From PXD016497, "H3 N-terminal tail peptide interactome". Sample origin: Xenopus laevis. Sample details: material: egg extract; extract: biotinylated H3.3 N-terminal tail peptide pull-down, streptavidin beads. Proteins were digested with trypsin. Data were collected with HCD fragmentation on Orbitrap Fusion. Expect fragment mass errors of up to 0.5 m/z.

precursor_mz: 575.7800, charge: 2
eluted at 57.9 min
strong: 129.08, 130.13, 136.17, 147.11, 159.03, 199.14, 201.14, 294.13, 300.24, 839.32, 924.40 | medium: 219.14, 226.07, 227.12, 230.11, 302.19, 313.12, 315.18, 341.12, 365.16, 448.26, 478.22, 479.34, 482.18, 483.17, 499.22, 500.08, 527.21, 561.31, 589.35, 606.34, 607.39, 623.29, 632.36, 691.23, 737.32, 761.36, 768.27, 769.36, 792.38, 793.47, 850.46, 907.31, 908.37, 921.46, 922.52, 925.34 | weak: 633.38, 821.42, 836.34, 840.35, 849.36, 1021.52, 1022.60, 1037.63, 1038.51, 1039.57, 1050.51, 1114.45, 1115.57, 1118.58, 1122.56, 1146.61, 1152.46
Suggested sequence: ENDWQLAFK, probability 0.99
Modified residues: none
Formula: C53H75N13O16
Backbone bonds with an ion: 8 of 8
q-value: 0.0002
Measured neutral mass: 1149.545 Da
Matched peaks: 129.08 = y1-H2O, 147.11 = y1, 159.03 = imm(W), 226.07 = b2-H2O, 294.13 = y2, 341.12 = b3-H2O, 365.16 = y3, 478.22 = y4, 589.35 = y5-NH3, 606.34 = y5, 607.39 = y5 isotope, 768.27 = b6-H2O, 769.36 = b6-H2O isotope, 792.38 = y6, 839.32 = b7-H2O, 907.31 = y7, 1021.52 = y8